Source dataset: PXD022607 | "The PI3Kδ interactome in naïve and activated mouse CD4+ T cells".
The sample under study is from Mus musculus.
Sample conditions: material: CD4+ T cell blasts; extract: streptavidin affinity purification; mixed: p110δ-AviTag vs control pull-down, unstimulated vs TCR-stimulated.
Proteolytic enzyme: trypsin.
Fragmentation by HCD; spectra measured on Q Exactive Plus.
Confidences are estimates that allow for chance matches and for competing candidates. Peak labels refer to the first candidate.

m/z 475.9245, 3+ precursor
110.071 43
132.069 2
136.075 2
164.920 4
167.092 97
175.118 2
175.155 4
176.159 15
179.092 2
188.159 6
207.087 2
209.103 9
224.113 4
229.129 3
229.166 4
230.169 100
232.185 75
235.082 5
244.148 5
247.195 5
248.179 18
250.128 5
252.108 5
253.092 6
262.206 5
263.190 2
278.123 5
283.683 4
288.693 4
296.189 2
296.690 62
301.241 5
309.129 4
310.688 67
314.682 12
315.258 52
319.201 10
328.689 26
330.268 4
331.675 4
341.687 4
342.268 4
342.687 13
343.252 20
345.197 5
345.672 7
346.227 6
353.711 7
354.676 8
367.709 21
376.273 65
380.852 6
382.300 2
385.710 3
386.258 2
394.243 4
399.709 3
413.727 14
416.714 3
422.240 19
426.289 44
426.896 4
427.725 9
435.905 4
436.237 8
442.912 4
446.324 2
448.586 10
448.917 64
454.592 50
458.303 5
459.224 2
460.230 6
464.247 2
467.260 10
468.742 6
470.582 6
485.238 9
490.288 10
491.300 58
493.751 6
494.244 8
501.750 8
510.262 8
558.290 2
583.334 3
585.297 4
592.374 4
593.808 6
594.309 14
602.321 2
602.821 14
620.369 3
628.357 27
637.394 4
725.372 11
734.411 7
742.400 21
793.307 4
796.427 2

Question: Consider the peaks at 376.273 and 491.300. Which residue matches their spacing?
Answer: The interval measures 115.027 and matches aspartate (D), residue mass 115.027.

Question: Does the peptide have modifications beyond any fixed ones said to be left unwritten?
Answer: Yes. To report: a TMT 6/10/11-plex tag on the N-terminus, oxidation on M2, carbamidomethylation on H3 and a TMT 6/10/11-plex tag on K7.

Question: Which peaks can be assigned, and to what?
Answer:
immonium H	110.071
tag ion	230.169
y3^2+	314.682
a1	315.258
b3^2+	342.687
b1	343.252
y1	376.273
b4^2+	399.709
b2-CH4SO	426.289
precursor-CH4SO^3+	454.592
y5-NH3^2+	460.230
y5^2+	468.742
b2	490.288
y2	491.300
b3-CH4SO	620.369
y3	628.357
y4-NH3	725.372
b4-CH4SO	734.411
y4	742.400

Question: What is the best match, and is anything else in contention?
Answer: (tmt)-IM(ox)H(cam)NHDK(tmt)
Posterior probability: 0.90
Other possibilities: none close

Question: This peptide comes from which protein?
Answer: Phosphatidylinositol 3-kinase regulatory subunit alpha (Pik3r1, P26450), residues 524 to 530.

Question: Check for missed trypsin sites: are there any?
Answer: Zero missed sites.

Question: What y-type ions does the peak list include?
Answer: y1, y2, y3, y4 and y5.

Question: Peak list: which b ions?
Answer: b1, b2, b3 and b4.